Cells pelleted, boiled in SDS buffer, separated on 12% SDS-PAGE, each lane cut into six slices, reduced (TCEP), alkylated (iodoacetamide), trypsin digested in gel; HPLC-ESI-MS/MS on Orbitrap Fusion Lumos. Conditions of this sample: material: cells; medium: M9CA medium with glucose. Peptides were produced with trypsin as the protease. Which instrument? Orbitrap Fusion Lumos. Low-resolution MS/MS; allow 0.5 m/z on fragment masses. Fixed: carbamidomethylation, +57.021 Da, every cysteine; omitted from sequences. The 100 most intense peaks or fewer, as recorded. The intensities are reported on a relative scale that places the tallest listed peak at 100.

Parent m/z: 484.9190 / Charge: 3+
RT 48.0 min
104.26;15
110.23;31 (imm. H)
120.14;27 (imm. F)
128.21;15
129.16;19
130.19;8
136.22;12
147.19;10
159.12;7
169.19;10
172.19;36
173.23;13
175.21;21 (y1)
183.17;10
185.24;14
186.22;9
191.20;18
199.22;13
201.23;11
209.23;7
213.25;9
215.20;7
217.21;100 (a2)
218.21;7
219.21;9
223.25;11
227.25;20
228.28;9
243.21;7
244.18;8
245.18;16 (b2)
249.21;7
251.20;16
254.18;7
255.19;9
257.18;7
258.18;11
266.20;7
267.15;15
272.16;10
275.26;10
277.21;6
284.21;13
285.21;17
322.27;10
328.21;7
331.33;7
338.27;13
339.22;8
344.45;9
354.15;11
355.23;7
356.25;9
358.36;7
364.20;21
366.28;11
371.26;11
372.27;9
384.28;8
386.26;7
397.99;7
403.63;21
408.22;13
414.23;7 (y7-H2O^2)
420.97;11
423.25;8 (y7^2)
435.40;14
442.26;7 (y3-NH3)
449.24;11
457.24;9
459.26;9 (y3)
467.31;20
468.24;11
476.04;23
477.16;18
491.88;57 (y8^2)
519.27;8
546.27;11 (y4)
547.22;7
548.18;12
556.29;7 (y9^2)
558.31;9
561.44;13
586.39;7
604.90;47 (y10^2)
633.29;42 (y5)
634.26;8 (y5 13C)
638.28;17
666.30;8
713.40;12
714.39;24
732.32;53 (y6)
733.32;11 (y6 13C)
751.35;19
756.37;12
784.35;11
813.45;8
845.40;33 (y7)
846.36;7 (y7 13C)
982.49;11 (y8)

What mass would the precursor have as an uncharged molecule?
1451.735 Da, found by subtracting 1.00728 from the m/z and multiplying the difference by 3.

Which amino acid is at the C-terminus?
Arginine, R.

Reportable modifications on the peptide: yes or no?
The answer is no.

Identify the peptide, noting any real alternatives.
MLPEHLVSSHFR (confidence 99%)

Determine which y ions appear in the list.
y1, y3, y4, y5, y6, y7, y8, y9 and y10.

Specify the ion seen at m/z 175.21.
The signal at m/z 175.21 is annotated y1: the last residue (R), charge 1+.

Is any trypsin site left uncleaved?
No missed sites.

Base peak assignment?
The peak at m/z 217.21 is a2: the first 2 residues (ML), charge 1+, minus CO.